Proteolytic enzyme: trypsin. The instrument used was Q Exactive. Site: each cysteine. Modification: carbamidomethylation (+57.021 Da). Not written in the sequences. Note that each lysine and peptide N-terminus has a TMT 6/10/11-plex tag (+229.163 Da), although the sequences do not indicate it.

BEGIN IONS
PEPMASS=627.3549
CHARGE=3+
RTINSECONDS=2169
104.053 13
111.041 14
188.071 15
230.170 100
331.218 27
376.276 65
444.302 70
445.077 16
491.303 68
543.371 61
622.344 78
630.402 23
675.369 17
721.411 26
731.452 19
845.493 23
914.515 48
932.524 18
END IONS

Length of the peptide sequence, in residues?
Residues: 14.

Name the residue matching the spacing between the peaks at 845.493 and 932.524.
Between the peaks lies a gap of 87.031, matching serine (S), for which the residue mass is 87.032.

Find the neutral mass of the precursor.
1879.043 Da, which is the difference m/z − 1.00728 multiplied by 3.

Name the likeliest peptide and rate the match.
TLVSTGGSVQVMDK (prob. 99%)

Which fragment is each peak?
104.053 [imm. M] | 230.170 [intact tag] | 331.218 [b(1)] | 376.276 [y(1)] | 444.302 [b(2)] | 491.303 [y(2)] | 543.371 [b(3)] | 622.344 [y(3)] | 630.402 [b(4)] | 721.411 [y(4)] | 731.452 [b(5)] | 845.493 [b(7)] | 914.515 [b(8)-H2O] | 932.524 [b(8)]